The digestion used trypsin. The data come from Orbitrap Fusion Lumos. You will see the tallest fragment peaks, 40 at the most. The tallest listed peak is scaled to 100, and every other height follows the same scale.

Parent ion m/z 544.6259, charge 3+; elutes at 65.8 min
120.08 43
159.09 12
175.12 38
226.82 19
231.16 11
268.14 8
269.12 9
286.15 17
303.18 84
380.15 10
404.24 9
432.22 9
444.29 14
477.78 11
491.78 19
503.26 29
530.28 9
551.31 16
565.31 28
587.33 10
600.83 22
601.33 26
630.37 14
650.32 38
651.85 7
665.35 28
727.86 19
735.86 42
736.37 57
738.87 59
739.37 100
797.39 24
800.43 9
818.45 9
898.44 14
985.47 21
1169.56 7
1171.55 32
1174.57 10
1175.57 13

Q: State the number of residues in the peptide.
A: It contains 10 residues.

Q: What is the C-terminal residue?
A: Arginine [R].

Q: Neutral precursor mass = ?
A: 1630.856 Da. Working: subtract the proton mass 1.00728 from the m/z, then multiply by 3.

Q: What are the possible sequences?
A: [+304.2071]-RWSTFFAEQR (99%)

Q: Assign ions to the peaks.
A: y2 (303.18); Imm-F (120.08); y5 (650.32); y1 (175.12); y9 (1171.55); y4 (503.26); b8^2+ (665.35); b6^2+ (565.31); b7^2+ 13C (601.33); y6 (797.39); b7^2+ (600.83); y8 (985.47); b5^2+ (491.78); y2-17 (286.15); b2-17 (630.37); y7 (898.44); Imm-W (159.09); b1^2+ (231.16); b4-17 (818.45); y3 (432.22)